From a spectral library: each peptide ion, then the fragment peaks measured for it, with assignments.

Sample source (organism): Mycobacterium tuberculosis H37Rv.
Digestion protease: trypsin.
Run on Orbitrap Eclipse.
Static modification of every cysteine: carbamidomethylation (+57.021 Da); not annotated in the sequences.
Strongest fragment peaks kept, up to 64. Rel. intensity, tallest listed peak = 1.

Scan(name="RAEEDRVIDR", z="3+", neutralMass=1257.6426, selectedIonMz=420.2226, mzs=[110.071, 112.087, 115.087, 116.070, 119.049, 120.081, 129.066, 136.076, 141.066, 149.023, 150.055, 158.092, 175.119, 181.665, 186.086, 201.123, 207.113, 226.119, 232.140, 246.156, 255.110, 262.150, 290.148, 306.161, 328.162, 329.193, 329.704, 347.167, 357.187, 361.183, 363.199, 379.184, 387.218, 403.232, 411.201, 412.692, 414.547, 415.217, 458.237, 486.233, 491.204, 502.300, 510.269, 515.756, 518.257, 542.775, 543.273, 544.286, 548.720, 551.780, 573.271, 584.236, 597.300, 600.308, 601.263, 615.318, 618.285, 654.321, 693.328, 702.433, 711.344, 736.256, 740.336, 851.275], intensities=[0.095, 0.083, 0.104, 0.072, 0.082, 0.114, 0.184, 0.453, 0.063, 0.127, 0.056, 0.235, 0.771, 0.056, 0.064, 0.071, 0.078, 0.066, 0.063, 0.658, 0.065, 0.085, 0.243, 0.103, 0.095, 0.067, 0.331, 0.063, 0.095, 0.058, 0.329, 0.175, 0.294, 0.262, 0.118, 0.116, 0.173, 0.099, 0.111, 0.144, 0.076, 0.186, 0.278, 0.189, 0.075, 0.121, 0.145, 0.149, 0.117, 0.320, 0.151, 0.060, 0.241, 0.098, 0.179, 0.067, 0.107, 0.245, 0.164, 0.099, 1.000, 0.127, 0.080, 0.133], annotation=["", "immonium R-NH3", "", "", "", "", "", "", "", "", "", "y1-NH3", "y1", "", "", "", "", "", "", "", "", "", "y2", "", "", "a3", "y5++", "", "b3", "", "", "b6++", "y6++", "y3", "", "", "prec-NH3+++", "", "a4", "b4", "", "y4", "", "", "", "b9++", "y9-NH3++", "", "", "y9++", "", "b5-NH3", "", "", "b5", "", "", "", "", "", "", "", "b6-NH3", ""])
How sure: 99%

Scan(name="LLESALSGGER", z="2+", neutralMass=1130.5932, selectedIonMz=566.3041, mzs=[119.049, 129.102, 136.076, 147.113, 157.133, 173.129, 175.119, 183.149, 199.181, 201.124, 215.139, 224.101, 226.120, 227.176, 243.135, 246.158, 270.109, 272.163, 279.134, 286.140, 288.119, 293.171, 303.179, 328.153, 333.189, 337.149, 355.162, 356.221, 361.181, 373.173, 383.194, 385.247, 418.206, 424.182, 432.258, 488.211, 496.284, 502.738, 503.260, 505.239, 544.301, 560.317, 585.337, 618.322, 634.303, 647.348, 689.359, 703.360, 759.362, 760.431, 771.397, 776.391, 794.329, 818.436, 847.465, 859.459, 872.440, 887.424, 889.479, 905.228, 905.433, 907.403, 960.542, 1018.516], intensities=[0.142, 0.034, 0.037, 0.028, 0.027, 0.051, 0.141, 0.036, 0.628, 0.075, 0.042, 0.025, 0.031, 0.263, 0.080, 0.040, 0.029, 0.047, 0.104, 0.054, 0.026, 0.028, 0.023, 0.029, 0.048, 0.023, 0.110, 0.029, 0.029, 0.040, 0.027, 0.025, 0.140, 0.029, 0.106, 0.038, 0.026, 0.069, 0.030, 0.356, 0.027, 0.073, 0.073, 0.333, 0.075, 0.545, 0.202, 0.029, 0.026, 0.194, 0.041, 0.637, 0.180, 0.027, 0.309, 0.050, 0.032, 0.165, 0.038, 0.035, 1.000, 0.042, 0.030, 0.127], annotation=["", "", "", "", "", "internal-LS-CO", "y1", "", "a2", "internal-LS", "internal-LE-CO", "", "", "b2", "internal-LE", "", "internal-ESA-H2O", "internal-SAL", "", "", "internal-ESA", "", "", "", "", "", "", "b3", "y3", "", "", "", "y4", "", "", "y5-NH3", "", "", "", "y5", "", "", "", "y6", "", "", "y7", "", "y8-NH3", "", "", "y8", "", "", "", "", "", "y9-H2O", "", "", "y9", "", "", "y10"])
How sure: 99%

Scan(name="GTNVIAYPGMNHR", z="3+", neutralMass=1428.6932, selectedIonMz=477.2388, mzs=[112.075, 113.071, 119.049, 120.081, 127.086, 129.102, 131.081, 136.075, 141.066, 141.102, 158.059, 159.077, 160.042, 173.128, 175.119, 181.666, 183.113, 185.129, 185.165, 186.124, 192.014, 194.011, 201.123, 207.112, 213.160, 214.119, 219.084, 236.005, 238.001, 240.134, 255.109, 255.145, 269.973, 273.120, 280.176, 285.168, 296.183, 310.187, 314.159, 322.188, 332.169, 338.194, 356.172, 364.134, 416.227, 426.220, 431.025, 436.230, 437.704, 449.263, 459.021, 517.273, 551.255, 557.261, 614.285, 630.350, 673.373, 694.314, 701.377, 711.337, 784.413, 802.420, 874.392, 945.436], intensities=[0.055, 0.071, 0.067, 0.091, 0.059, 0.086, 0.063, 0.379, 0.083, 0.073, 0.102, 0.053, 0.094, 0.177, 0.212, 0.067, 0.096, 0.093, 0.056, 0.194, 0.162, 0.143, 0.325, 0.073, 0.057, 0.112, 0.065, 0.806, 0.709, 0.111, 0.081, 0.092, 0.061, 0.064, 0.057, 0.064, 0.178, 0.105, 0.069, 0.197, 0.334, 0.419, 0.707, 0.063, 0.114, 0.069, 0.144, 0.062, 0.123, 0.765, 0.124, 0.261, 0.054, 0.067, 0.278, 0.095, 0.057, 0.070, 0.089, 1.000, 0.107, 0.087, 0.121, 0.229], annotation=["", "", "", "", "", "", "a2", "immonium Y", "b2-H2O", "", "", "b2", "", "", "y1", "", "", "", "", "", "", "", "", "", "", "", "", "", "", "", "b3-H2O", "", "", "b3", "", "", "", "", "", "", "", "", "y6++", "", "", "y3", "", "", "y7++", "", "", "", "", "y4", "y5", "", "", "y6-NH3", "", "y6", "", "", "y7", "y8"])
How sure: 99%